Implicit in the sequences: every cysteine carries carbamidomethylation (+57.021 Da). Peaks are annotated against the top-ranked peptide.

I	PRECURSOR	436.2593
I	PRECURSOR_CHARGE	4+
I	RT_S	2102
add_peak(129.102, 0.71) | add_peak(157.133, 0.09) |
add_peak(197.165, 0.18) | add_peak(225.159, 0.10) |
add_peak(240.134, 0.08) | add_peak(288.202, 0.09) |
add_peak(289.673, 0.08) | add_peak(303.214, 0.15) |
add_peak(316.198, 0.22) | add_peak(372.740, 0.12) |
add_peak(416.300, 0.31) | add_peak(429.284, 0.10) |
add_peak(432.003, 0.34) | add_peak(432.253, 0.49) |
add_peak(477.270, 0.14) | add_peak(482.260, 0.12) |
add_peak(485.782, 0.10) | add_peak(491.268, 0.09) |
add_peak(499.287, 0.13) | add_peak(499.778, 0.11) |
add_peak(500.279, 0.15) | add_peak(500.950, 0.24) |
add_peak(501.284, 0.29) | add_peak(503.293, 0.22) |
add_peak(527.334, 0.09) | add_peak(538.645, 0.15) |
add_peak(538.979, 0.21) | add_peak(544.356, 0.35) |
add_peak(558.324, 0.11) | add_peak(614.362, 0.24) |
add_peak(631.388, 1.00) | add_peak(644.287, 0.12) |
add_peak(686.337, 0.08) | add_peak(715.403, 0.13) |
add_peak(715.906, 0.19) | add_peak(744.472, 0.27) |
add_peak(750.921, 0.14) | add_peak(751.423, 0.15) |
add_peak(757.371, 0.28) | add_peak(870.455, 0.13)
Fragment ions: y2 at 303.214, y3 at 416.300, y4 at 544.356, y5 at 631.388, y5^2+ at 316.198, y6 at 744.472, y6^2+ at 372.740, y7^2+ at 429.284, y9^2+ at 558.324, y12^2+ at 715.403, y12^3+ at 477.270, y13^2+ at 750.921, y13^3+ at 500.950, y14^3+ at 538.645, b5 at 499.287, b9^2+ at 499.778, y1-H2O at 129.102, y4-NH3 at 527.334, y5-NH3 at 614.362, b2-NH3 at 225.159, b5-NH3 at 482.260, b9-NH3^2+ at 491.268, precursor-NH3^4+ at 432.003, precursor-NH3^4+ iso1 at 432.253, y13^3+ iso1 at 501.284, y14^3+ iso1 at 538.979, y12^2+ iso1 at 715.906, y13^2+ iso1 at 751.423
Candidates: {"KLAGEKEELLSQIRK": 0.99}
Modified residues: none
Formula: C76H136N22O24
Monoisotopic mass: 1741.0098 Da
Matched intensity: 81%
Cleavages seen: 11 of 14
From protein: Leucine-rich repeat flightless-interacting protein 2 (LRRFIP2, Q9Y608)

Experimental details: The sample derives from Homo sapiens. Cleaved with trypsin. MS2 fragmentation method: HCD.